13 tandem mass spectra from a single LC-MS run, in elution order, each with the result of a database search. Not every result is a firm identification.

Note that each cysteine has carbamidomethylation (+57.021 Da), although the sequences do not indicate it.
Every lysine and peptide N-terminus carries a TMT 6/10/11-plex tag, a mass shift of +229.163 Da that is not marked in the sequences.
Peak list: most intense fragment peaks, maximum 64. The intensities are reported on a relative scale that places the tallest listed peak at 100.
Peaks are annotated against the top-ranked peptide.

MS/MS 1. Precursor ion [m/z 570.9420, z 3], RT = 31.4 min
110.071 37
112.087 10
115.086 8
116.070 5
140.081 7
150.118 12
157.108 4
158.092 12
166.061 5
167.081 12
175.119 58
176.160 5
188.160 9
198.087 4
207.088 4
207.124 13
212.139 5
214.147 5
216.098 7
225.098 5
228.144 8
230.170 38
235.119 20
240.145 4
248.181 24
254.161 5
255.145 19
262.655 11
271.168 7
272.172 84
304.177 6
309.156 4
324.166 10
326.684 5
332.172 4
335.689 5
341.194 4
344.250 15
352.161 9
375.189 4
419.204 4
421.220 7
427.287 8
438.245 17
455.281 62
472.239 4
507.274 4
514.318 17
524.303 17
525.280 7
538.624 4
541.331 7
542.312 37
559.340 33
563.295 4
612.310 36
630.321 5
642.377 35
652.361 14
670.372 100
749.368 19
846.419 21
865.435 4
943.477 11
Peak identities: y1 +R (175.119); y2 +P (272.172); b2 +PQ (455.281); b3 +S (542.312); b4 +Q (670.372); y1-H2O (157.108); y1-NH3 (158.092); y2-H2O (254.161); y2-NH3 (255.145); y3-H3PO4 (341.194); y4-H3PO4 (438.245); y6-H3PO4 (612.310); y7-H3PO4 (749.368); y7-H3PO4^2+ (375.189); y8-H3PO4 (846.419); y9-H3PO4 (943.477); y9-H3PO4^2+ (472.239); b3-H2O (524.303); b4-H2O (652.361); a2 (427.287); a3 (514.318); a4 (642.377); QS-H2O internal (198.087); HS-H2O internal (207.088); PH-CO internal (207.124); QS internal (216.098); HS internal (225.098); PH internal (235.119); PPH internal (332.172); PPHS internal (419.204); immonium H (110.071); immonium R-NH3 (112.087); tag ion (230.170)
Peptide: PQSQPPHSSPS(+79.97)PR
Assignment confidence: 98%
Elemental formula: C67[13C]4H113N21[15N]O25P

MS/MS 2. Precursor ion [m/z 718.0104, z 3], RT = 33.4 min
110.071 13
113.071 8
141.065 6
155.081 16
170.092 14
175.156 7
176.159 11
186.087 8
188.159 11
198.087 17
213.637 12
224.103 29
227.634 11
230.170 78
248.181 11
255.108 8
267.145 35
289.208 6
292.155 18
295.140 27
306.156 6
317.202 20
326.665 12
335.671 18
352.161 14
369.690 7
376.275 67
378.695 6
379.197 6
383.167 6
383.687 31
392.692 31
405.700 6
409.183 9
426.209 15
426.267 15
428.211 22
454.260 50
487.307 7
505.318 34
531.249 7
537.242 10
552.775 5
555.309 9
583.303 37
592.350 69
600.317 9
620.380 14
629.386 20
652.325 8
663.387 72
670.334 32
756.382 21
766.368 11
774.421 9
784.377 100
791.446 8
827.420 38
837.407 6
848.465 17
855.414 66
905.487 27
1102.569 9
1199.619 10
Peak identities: y1 +K (376.275); y2 +E (505.318); y3 +S (592.350); y4 +A (663.387); y5 +Q (791.446); y6 +G (848.465); y7 +G (905.487); b1 +S (317.202); b2 +H (454.260); b2^2+ (227.634); b3 +E (583.303); b3^2+ (292.155); b4 +S (670.334); b4^2+ (335.671); b5 +N (784.377); b5^2+ (392.692); b6 +A (855.414); b6^2+ (428.211); y2-H2O (487.307); y5-NH3 (774.421); y10-H3PO4 (1102.569); y11-H3PO4 (1199.619); y11-H3PO4^2+ (600.317); b4-H2O (652.325); b4-H2O^2+ (326.665); b5-H2O (766.368); b5-H2O^2+ (383.687); b6-H2O (837.407); a1 (289.208); a2 (426.267); a3 (555.309); a5 (756.382); a6 (827.420); PG internal (155.081); NA internal (186.087); immonium H (110.071); tag ion (230.170)
Peptide: SHESNAPGS(+79.97)AGGQASEK
Assignment confidence: 99%
Elemental formula: C79[13C]8H141N24[15N]2O35P
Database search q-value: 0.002
Protein match: Mitotic deacetylase-associated SANT domain protein (MIDEAS, Q6PJG2)

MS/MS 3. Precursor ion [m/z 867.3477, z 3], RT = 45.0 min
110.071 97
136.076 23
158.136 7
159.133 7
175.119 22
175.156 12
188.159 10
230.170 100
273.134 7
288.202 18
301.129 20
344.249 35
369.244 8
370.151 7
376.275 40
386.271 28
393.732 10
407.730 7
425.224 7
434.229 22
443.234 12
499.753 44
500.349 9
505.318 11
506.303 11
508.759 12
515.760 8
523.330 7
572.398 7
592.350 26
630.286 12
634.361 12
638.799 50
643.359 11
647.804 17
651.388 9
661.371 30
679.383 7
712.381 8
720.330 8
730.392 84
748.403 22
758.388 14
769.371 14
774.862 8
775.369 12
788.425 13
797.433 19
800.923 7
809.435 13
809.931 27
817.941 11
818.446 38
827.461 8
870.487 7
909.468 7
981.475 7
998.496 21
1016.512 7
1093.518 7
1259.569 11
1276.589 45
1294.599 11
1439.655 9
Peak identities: y1 +K (376.275); y2 +E (505.318); y3 +S (592.350); y4 +S (679.383); b1 +R (386.271); b2 +H (523.330); b3 +Q (651.388); b4^2+ +Y (407.730); y4-H2O (661.371); y5-H3PO4 (748.403); y6-H3PO4^2+ (443.234); b2-NH3 (506.303); b3-NH3 (634.361); b4-NH3 (797.433); b6-H3PO4 (998.496); b6-H3PO4^2+ (499.753); b8-H3PO4 (1276.589); b8-H3PO4^2+ (638.799); immonium H (110.071); immonium Y (136.076); tag ion (230.170)
Peptide: RHQYS(+79.97)DYDY(+79.97)HS(+79.97)SSEK
Assignment confidence: 50%
Not ruled out: RHQYS(+79.97)DYDYHS(+79.97)S(+79.97)SEK 25%; RHQYS(+79.97)DYDY(+79.97)HSS(+79.97)SEK 20%
The site of the modification is ambiguous.
Protein match: Tight junction protein 2 (TJP2, Q9UDY2)

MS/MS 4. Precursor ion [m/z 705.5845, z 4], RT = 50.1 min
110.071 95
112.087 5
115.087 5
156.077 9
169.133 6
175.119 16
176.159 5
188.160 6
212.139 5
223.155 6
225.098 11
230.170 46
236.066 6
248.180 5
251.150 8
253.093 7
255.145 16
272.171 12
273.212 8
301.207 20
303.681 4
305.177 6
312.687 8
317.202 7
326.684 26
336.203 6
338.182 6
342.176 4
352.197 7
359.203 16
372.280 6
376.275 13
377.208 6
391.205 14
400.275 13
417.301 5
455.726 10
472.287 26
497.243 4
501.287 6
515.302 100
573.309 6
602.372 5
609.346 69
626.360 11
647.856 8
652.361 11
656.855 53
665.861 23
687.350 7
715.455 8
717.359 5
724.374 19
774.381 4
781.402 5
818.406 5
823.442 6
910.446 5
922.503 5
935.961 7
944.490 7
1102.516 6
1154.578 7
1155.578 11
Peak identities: y1 +R (175.119); y2 +P (272.171); y3 +S (359.203); y4 +L (472.287); y5 +H (609.346); y5^2+ (305.177); y6 +N(+0.98) (724.374); y7 +V (823.442); b1 +A (301.207); b2 +V (400.275); b3 +D (515.302); b4 +H (652.361); b4^2+ (326.684); b5 +E (781.402); b5^2+ (391.205); b6 +E (910.446); b6^2+ (455.726); y2-NH3 (255.145); y3-NH3 (342.176); b7-H2O^2+ (497.243); a1 (273.212); a2 (372.280); HL-CO internal (223.155); DH-CO internal (225.098); HL internal (251.150); DH internal (253.093); HLS internal (338.182); immonium H (110.071); immonium R-NH3 (112.087); tag ion (230.170)
Peptide: AVDHEETPVRY(+79.97)SSSEVN(+0.98)HLSPR
Assignment confidence: 90%
Elemental formula: C114[13C]4H185N33[15N]O44P
Protein match: Discoidin, CUB and LCCL domain-containing protein 2 (DCBLD2, Q96PD2)

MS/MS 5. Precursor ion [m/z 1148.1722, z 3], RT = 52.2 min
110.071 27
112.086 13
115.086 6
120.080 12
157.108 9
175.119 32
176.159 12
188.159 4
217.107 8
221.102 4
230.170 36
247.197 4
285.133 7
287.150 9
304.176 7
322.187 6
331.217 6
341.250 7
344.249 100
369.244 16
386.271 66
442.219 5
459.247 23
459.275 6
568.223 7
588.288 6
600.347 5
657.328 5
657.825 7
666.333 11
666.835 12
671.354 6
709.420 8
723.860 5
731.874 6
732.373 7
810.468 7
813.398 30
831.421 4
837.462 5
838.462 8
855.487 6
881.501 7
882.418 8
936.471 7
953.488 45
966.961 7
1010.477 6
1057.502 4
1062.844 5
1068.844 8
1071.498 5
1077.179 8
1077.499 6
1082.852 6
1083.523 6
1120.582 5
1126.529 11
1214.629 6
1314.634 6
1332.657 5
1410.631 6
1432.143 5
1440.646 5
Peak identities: y1 +R (175.119); y2 +F (322.187); y3 +H (459.247); y4 +E (588.288); y6 +PQ (813.398); b1 +R (386.271); b4 +PPE (709.420); b5 +E (838.462); b6 +D (953.488); y1-H2O (157.108); y2-H2O (304.176); y3-NH3 (442.219); y7-H3PO4 (882.418); y8-H3PO4 (1010.477); y10-H3PO4^2+ (657.328); b7-NH3 (1083.523); b10-H3PO4^2+ (731.874); b14-H3PO4^2+ (966.961); a5 (810.468); HF internal (285.133); PPEED internal (568.223); immonium H (110.071); immonium R-NH3 (112.086); immonium F (120.080); tag ion (230.170); y10-H3PO4^2+ iso1 (657.825); b10-H3PO4^2+ iso1 (732.373)
Peptide: RPPEEDFRHS(+79.97)PEEDFRQS(+79.97)PQEHFR at M+1
Assignment confidence: 98%
Elemental formula: C140[13C]4H212N43[15N]O51P2
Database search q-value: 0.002
Protein match: RNA-binding protein 12B (RBM12B, Q8IXT5)

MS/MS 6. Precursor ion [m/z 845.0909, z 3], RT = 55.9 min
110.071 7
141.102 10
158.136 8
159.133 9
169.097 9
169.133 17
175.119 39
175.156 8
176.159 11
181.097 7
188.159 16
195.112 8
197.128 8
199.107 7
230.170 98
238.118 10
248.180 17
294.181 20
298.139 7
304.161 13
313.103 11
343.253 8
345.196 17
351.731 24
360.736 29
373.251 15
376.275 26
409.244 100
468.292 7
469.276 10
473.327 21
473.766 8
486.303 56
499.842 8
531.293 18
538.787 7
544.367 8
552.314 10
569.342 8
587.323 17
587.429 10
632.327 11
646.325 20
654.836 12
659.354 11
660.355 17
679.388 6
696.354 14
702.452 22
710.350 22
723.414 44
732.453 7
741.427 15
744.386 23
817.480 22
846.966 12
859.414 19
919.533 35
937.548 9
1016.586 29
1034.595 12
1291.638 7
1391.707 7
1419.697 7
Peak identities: y1 +R (175.119); y4 +PTL (486.303); y5^2+ +T (294.181); y7 +PG (741.427); y9 +PV (937.548); y9^2+ (469.276); y10 +P (1034.595); b1 +K (587.429); b2 +D (702.452); b2^2+ (351.731); b3 +N(+0.98) (817.480); b3^2+ (409.244); b4^2+ +E (473.766); y4-H2O (468.292); y5-H2O (569.342); y7-H2O (723.414); y9-H2O (919.533); y10-H2O (1016.586); PV-CO internal (169.133); TP-H2O internal (181.097); PP internal (195.112); PV internal (197.128); TP internal (199.107); tag ion (230.170)
Peptide: KDN(+0.98)EES(+79.97)EQPPVPGTPTLR
Assignment confidence: 85%
Elemental formula: C100[13C]8H176N25[15N]2O40P
Protein match: ATP-binding cassette sub-family C member 4 (ABCC4, O15439)

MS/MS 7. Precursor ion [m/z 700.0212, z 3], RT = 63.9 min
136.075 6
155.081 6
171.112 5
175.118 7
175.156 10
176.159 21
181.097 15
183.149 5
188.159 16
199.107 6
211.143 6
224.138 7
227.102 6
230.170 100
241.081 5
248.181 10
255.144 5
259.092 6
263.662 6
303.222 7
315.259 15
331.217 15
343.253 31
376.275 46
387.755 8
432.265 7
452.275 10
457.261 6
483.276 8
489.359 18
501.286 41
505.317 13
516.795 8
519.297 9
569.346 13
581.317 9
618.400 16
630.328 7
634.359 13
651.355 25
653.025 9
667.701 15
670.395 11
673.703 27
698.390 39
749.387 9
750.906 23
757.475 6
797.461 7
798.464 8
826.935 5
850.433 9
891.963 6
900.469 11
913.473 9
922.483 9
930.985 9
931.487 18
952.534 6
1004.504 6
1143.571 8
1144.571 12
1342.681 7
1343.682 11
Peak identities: y1 +K (376.275); y2 +E (505.317); y3 +E (634.359); y4 +D (749.387); y5 +T (850.433); b1 +L (343.253); b3 +PE (569.346); b4 +E (698.390); b5 +V (797.461); a1 (315.259); a4 (670.395); tag ion (230.170); b5 iso1 (798.464)
Peptide: LPEEVAT(+79.97)PTTDEEK at M+1
Assignment confidence: 95%
Elemental formula: C82[13C]8H148N17[15N]2O35P
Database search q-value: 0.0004
Protein match: DNA-directed RNA polymerase I subunit RPA1 (POLR1A, O95602)

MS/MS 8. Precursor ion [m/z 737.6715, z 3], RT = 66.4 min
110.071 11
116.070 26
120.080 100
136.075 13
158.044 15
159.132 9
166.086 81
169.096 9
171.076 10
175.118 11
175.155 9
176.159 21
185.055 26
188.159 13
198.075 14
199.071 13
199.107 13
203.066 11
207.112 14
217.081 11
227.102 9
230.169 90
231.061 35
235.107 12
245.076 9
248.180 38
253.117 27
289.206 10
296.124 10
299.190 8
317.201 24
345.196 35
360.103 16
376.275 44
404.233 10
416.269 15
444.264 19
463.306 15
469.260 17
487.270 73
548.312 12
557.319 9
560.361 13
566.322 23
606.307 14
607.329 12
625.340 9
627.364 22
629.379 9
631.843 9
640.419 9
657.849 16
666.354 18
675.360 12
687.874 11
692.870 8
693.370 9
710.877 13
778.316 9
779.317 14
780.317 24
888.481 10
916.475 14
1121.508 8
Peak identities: y1 +F (166.086); y2 +S (253.117); b1 +S (317.201); b2 +S (404.233); b7^2+ (606.307); y2-H2O (235.107); b3-H3PO4 (487.270); b7-H3PO4^2+ (557.319); b9-H3PO4^2+ (666.354); a1 (289.206); PKGD internal (627.364); immonium F (120.080); tag ion (230.169)
Peptide: SST(+79.97)PKGDMSAVNDESF at M+1
Assignment confidence: 50%
Not ruled out: SSTPKGDMS(+79.97)AVNDESF at M+1 20%; SSTPKGDMSAVNDES(+79.97)F at M+1 15%; SSTPKGDMSAVN(+0.98)DES(+79.97)F 5%
Protein match: RING1 and YY1-binding protein (RYBP, Q8N488)

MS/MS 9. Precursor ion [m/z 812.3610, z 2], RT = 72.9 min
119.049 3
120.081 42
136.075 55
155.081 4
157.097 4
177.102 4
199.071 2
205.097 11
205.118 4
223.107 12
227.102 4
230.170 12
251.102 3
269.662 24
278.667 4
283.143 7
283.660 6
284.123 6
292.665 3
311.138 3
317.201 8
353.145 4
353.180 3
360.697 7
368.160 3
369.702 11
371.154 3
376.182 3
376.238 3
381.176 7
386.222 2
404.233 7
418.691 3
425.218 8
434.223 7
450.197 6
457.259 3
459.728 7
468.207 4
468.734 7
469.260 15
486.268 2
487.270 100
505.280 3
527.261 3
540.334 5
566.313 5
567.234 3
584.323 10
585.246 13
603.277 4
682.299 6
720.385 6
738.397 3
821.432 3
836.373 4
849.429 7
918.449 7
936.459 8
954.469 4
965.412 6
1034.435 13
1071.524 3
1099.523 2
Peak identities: y2 +VS (205.118); b1 +S (317.201); b2 +S (404.233); b3 +T(+79.97) (585.246); b4 +P (682.299); b6 +PG (836.373); b7 +E (965.412); b2-H2O (386.222); b3-H3PO4 (487.270); b3-H2O (567.234); b4-H3PO4 (584.323); b6-H3PO4 (738.397); b8-H3PO4 (954.469); b8-H2O (1034.435); a2 (376.238); PG internal (155.081); GV internal (157.097); FG-CO internal (177.102); FG internal (205.097); SY-CO internal (223.107); SY internal (251.102); YF-CO internal (283.143); PGE internal (284.123); YF internal (311.138); YFG internal (368.160); PGES internal (371.154); PPGE internal (381.176); PPGES internal (468.207); immonium F (120.081); immonium Y (136.075); tag ion (230.170)
Peptide: SST(+79.97)PPGESYFGVS
Assignment confidence: 95%
Not ruled out: SS(+79.97)TPPGESYFGVS 5%
The site of the modification is ambiguous.
Elemental formula: C66[13C]4H104N14[15N]O27P
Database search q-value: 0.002
Protein match: Serine/arginine repetitive matrix protein 2 (SRRM2, Q9UQ35)

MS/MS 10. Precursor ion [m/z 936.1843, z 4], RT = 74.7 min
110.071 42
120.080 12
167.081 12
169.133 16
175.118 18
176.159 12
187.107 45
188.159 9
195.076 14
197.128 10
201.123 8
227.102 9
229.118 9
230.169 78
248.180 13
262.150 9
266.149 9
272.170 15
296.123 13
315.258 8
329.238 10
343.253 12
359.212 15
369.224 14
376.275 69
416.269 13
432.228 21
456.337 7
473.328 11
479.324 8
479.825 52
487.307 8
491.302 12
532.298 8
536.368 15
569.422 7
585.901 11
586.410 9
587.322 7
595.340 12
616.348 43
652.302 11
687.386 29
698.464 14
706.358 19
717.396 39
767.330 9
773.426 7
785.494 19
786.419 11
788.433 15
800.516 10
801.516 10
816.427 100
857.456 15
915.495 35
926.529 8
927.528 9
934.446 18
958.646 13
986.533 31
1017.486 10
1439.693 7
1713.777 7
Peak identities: y1 +K (376.275); y2 +D (491.302); y4 +PE (717.396); b1 +V (329.238); b2 +S (416.269); b3 +A (487.307); b4 +E (616.348); b5 +A (687.386); b6 +E (816.427); b7 +V (915.495); b8 +A (986.533); y5-H3PO4 (786.419); y6-H3PO4 (857.456); y7-H3PO4 (1017.486); a6 (788.433); PV-CO internal (169.133); PV internal (197.128); VT internal (201.123); PE internal (227.102); EV internal (229.118); immonium H (110.071); tag ion (230.169)
Peptide: VSAEAEVAPVS(+79.97)PEVTQEVVEEHCAS(+79.97)PEDK at M+1
Assignment confidence: 90%
Not ruled out: VSAEAEVAPVSPEVT(+79.97)QEVVEEHCAS(+79.97)PEDK at M+1 10%
The site of the modification is ambiguous.
Elemental formula: C147[13C]8H250N36[15N]2O62P2S
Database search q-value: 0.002
Protein match: Microtubule-associated protein 1B (MAP1B, P46821)

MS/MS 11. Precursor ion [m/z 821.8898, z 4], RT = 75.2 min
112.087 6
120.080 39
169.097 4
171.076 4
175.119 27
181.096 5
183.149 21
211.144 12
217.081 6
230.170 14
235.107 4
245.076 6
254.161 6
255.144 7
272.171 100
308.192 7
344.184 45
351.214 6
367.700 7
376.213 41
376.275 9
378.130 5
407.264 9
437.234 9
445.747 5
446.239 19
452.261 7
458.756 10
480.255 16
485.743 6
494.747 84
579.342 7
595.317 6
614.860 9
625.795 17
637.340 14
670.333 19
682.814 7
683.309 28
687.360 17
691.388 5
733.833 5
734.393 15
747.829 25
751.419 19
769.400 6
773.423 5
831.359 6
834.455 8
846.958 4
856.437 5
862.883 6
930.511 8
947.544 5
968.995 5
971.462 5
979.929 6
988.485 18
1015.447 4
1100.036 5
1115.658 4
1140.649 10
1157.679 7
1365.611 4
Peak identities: y1 +R (175.119); y2 +P (272.171); y6 (751.419); y6^2+ (376.213); b4 (687.360); b4^2+ (344.184); b6^2+ +VS (437.234); b7 +N(+0.98) (988.485); b7^2+ (494.747); b9^2+ +FD (625.795); b10 +D (1365.611); b10^2+ (683.309); b11^2+ +E (747.829); y2-H2O (254.161); y2-NH3 (255.144); y5-NH3 (637.340); y6-NH3 (734.393); y6-NH3^2+ (367.700); y7-H2O (834.455); y8-H2O (947.544); y10-H2O (1157.679); y10-H2O^2+ (579.342); y11-H2O^2+ (614.860); y14-H3PO4^2+ (773.423); y15-H3PO4^2+ (846.958); y17-H3PO4^2+ (968.995); y19-H3PO4^2+ (1100.036); b4-NH3 (670.333); b5-NH3 (769.400); b6-NH3 (856.437); b7-NH3 (971.462); b7-H2O^2+ (485.743); b13-H3PO4^2+ (862.883); AP internal (169.097); PI-CO internal (183.149); PI internal (211.144); SE internal (217.081); ED internal (245.076); PPR internal (351.214); N(+0.98)FD internal (378.130); TPPR internal (452.261); PPRE internal (480.255); immonium R-NH3 (112.087); immonium F (120.080); tag ion (230.170)
Peptide: GREDVSN(+0.98)FDDEFT(+79.97)SEAPILTPPREPR
Assignment confidence: 90%
Elemental formula: C136[13C]4H216N36[15N]O52P
Protein match: Serine/threonine-protein kinase N2 (PKN2, Q16513)

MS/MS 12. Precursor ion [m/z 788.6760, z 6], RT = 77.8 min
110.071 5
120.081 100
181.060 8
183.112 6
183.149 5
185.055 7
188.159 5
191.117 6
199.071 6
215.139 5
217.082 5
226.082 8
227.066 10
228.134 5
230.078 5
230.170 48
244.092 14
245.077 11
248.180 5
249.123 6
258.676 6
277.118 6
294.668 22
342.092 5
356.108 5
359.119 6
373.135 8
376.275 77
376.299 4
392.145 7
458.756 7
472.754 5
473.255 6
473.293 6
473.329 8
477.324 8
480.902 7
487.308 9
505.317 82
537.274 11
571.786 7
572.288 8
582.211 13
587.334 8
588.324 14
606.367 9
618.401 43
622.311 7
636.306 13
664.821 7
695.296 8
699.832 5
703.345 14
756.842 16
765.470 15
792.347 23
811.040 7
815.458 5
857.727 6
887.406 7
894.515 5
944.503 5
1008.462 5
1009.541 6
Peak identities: y1 +K (376.275); y2 +E (505.317); y3 +L (618.401); y4 +F (765.470); y5 +E (894.515); y6 +D (1009.541); b3 +RSD (588.324); b3^2+ (294.668); b5 +VQ (815.458); b6 +E (944.503); b6^2+ (472.754); b7^2+ +E (537.274); y2-H2O (487.308); b8-H3PO4^2+ (571.786); b9-H3PO4^2+ (636.306); b10-H3PO4^2+ (664.821); DT-H2O internal (199.071); DT internal (217.082); NE-H2O internal (226.082); ED-H2O internal (227.066); VQ internal (228.134); DN internal (230.078); NE internal (244.092); ED internal (245.077); FE-CO internal (249.123); FE internal (277.118); EDN internal (359.119); QDE internal (373.135); FED internal (392.145); KD internal (473.293); DNK internal (587.334); immonium F (120.081); tag ion (230.170); b6^2+ iso1 (473.255); b8-H3PO4^2+ iso1 (572.288)
Peptide: RSDVQEES(+79.97)EGSDTDDNKDS(+79.97)AAFEDNEVQDEFLEK at M+2
Assignment confidence: 20%
Not ruled out: RSDVQEES(+79.97)EGSDT(+79.97)DDNKDSAAFEDNEVQDEFLEK at M+2 20%; RSDVQEES(+79.97)EGS(+79.97)DTDDNKDSAAFEDNEVQDEFLEK at M+2 20%; RSDVQEES(+79.97)EGS(+79.97)DTDDNKDSAAFEDN(+0.98)EVQDEFLEK at M+1 15%

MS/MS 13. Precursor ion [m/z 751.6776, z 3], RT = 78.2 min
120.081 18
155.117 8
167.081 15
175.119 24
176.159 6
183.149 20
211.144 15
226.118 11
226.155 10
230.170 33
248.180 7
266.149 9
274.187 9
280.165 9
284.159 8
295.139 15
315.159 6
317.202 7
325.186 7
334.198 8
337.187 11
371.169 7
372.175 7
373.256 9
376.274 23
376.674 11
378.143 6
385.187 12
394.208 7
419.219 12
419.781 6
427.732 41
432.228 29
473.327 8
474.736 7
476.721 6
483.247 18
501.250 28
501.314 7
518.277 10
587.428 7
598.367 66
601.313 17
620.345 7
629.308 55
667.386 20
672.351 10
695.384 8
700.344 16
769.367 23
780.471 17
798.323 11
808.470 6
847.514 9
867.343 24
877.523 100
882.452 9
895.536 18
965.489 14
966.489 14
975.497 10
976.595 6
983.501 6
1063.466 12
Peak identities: y1 +R (175.119); y2 +V (274.187); y3 +V (373.256); y4 +Q (501.314); y5 +P (598.367); y8 +PLS(+79.97) (975.497); b1 +S (317.202); b2 +D (432.228); b5 +S(+79.97)QA (798.323); y6-H3PO4 (667.386); y6-H3PO4^2+ (334.198); y7-H3PO4 (780.471); y8-H3PO4 (877.523); y9-H3PO4 (976.595); b3-H3PO4 (501.250); b4-H3PO4 (629.308); b5-H3PO4 (700.344); b6-H3PO4 (867.343); PL-CO internal (183.149); PL internal (211.144); PQ internal (226.118); PQV internal (325.186); PLS(+79.97) internal (378.143); tag ion (230.170)
Peptide: SDS(+79.97)QAS(+79.97)LTVPLS(+79.97)PQVVR
Assignment confidence: 80%
Not ruled out: SDS(+79.97)QASLT(+79.97)VPLS(+79.97)PQVVR 20%
The site of the modification is ambiguous.
Protein match: Guanine nucleotide exchange protein SMCR8 (SMCR8, Q8TEV9)

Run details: Organism of origin: Homo sapiens. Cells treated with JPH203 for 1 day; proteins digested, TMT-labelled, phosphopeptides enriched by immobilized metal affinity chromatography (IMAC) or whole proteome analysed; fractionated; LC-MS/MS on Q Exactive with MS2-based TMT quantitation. Conditions of this sample: strain: KKU-213; material: biliary tract cancer cells; extract: IMAC phosphopeptide enrichment. Proteins were proteolysed with trypsin. For these measurements the instrument was Q Exactive.